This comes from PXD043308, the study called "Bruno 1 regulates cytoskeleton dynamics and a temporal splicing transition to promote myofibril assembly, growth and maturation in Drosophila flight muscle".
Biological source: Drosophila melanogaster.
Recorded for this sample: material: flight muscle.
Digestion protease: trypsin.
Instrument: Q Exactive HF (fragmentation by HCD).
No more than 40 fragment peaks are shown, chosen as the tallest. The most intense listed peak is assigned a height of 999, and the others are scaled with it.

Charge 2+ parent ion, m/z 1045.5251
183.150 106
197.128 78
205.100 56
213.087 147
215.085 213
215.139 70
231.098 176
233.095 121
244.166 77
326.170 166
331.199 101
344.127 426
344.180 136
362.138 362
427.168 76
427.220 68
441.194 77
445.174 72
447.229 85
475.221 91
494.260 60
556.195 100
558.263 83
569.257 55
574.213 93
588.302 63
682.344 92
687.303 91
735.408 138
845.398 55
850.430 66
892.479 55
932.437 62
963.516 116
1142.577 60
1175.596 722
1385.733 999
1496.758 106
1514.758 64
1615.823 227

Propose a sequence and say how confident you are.
MTEITEPIPDIDQLYSPK
Posterior probability: 99%

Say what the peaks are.
y2 244.166, y3 331.199, y4 494.260, y6 735.408, y7 850.430, y8 963.516, y10 1175.596, y10^2 588.302, y12 1385.733, y14 1615.823, b2 233.095, b3 362.138, b4 475.221, y13-18 1496.758, b2-18 215.085, b3-18 344.127, b5-18 558.263, b6-18 687.303, a2 205.100, a4 447.229, int(IT-18) 197.128, int(PD) 213.087, int(IT) 215.139, int(TE) 231.098, int(IPD) 326.170, int(TEI) 344.180, int(PDIDQ) 569.257, int(PDIDQL) 682.344

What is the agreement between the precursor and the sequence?
Using the theoretical m/z of 1045.5217, one obtains an error of +3.2 ppm.

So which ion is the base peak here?
The annotation at m/z 1385.733 is y12, which stands for the last 12 residues (PIPDIDQLYSPK), charge 1+.